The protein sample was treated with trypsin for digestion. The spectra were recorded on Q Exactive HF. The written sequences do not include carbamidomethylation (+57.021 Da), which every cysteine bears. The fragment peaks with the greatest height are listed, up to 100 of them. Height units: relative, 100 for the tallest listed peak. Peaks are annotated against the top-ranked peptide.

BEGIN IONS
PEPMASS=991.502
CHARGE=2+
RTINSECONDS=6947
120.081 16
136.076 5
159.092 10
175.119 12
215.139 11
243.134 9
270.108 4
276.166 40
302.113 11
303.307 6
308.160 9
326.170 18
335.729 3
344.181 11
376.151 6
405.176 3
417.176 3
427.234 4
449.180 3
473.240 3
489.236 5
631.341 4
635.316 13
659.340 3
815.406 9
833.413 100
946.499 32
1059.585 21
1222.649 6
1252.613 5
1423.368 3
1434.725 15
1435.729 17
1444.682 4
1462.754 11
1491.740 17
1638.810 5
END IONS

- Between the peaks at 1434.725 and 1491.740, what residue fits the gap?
  The observed gap, 57.015, agrees with the residue mass of glycine (G), 57.021.

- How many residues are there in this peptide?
  It contains 17 residues.

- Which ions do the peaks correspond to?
  y1 +R 175.119 | y2 +T 276.166 | y5 +PFD 635.316 | y7 +PT 833.413 | y8 +I 946.499 | y9 +L 1059.585 | y10 +Y 1222.649 | y12 +PD 1434.725 | y13 +G 1491.740 | y14 +F 1638.810 | b2 +EL 243.134 | b3 +T 344.181 | y7-H2O 815.406 | b3-H2O 326.170 | b4-H2O 473.240 | a2 215.139 | internal GPD 270.108 | internal PDY 376.151 | internal FGPD 417.176 | internal PDYL 489.236 | immonium F 120.081 | immonium Y 136.076 | y12 M+1 1435.729

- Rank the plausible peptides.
    ELTFGPDYLIPTPFDTR (secure, 99%)

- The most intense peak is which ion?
  At m/z 833.413: y7, corresponding to the last 7 residues (PTPFDTR), charge 1+.

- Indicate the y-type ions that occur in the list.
  y1, y2, y5, y7, y8, y9, y10, y12, y13 and y14.